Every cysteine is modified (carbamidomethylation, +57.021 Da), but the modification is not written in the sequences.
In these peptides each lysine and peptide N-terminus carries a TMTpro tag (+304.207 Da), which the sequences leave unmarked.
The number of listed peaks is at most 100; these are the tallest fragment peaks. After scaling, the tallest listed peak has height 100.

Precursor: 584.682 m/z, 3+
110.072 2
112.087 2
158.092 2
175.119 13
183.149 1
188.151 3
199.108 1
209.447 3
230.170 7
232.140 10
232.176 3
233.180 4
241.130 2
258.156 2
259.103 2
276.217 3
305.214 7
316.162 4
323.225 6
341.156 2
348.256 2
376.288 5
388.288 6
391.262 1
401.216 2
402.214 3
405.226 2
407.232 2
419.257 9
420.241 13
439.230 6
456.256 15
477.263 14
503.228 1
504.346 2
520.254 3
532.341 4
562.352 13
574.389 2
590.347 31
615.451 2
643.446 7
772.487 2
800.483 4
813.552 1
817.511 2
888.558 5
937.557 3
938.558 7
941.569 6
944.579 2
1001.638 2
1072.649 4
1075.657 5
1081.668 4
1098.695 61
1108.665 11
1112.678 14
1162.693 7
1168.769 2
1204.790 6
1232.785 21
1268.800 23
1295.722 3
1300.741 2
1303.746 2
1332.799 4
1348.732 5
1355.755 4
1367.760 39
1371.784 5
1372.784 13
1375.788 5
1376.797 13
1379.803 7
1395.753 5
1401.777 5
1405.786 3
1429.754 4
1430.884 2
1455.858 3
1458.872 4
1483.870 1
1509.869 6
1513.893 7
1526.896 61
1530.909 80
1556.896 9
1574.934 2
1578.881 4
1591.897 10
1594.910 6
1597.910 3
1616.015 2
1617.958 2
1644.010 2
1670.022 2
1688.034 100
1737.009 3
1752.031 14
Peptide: DGIPLKPTM[+15.9949]R
Estimated probability: 90%
Modifications: oxidation on M9
Molecular formula: C65[13C]14H136N16[15N]4O21S
Calculated mass: 1751.0261 Da
From protein: Titin (TTN, A0A9F5I8Y1)
Position in protein: 25805-25814
Order not fixed by the main ion series: P4-L5, P7-T8
Identified fragments: imm. R-NH3 112.087, y1-NH3 158.092, y1 175.119, y2-CH4SO 258.156, intact tag 305.214, b1 420.241, y4-CH4SO 456.256, b2 477.263, y4-NH3 503.228, y4 520.254, a3 562.352, b3 590.347, a5 772.487, b5 800.483, y5-CH4SO 888.558, y6-CH4SO 1001.638, y7-CH4SO 1098.695, y7 1162.693, a6 1204.790, b6 1232.785, y9-CH4SO 1268.800, y9 1332.799, b8 1430.884, prec 1752.031

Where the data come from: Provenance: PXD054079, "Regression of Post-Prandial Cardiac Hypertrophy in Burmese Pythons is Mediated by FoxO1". Biological source: Python bivittatus. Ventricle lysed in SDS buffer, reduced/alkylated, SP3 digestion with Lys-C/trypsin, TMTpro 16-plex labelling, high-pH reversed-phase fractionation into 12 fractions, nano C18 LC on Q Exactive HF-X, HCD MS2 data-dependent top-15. Digest: trypsin. Data acquired on Q Exactive HF-X. Where isotope peaks gave a fragment's charge, it was converted to its singly charged m/z.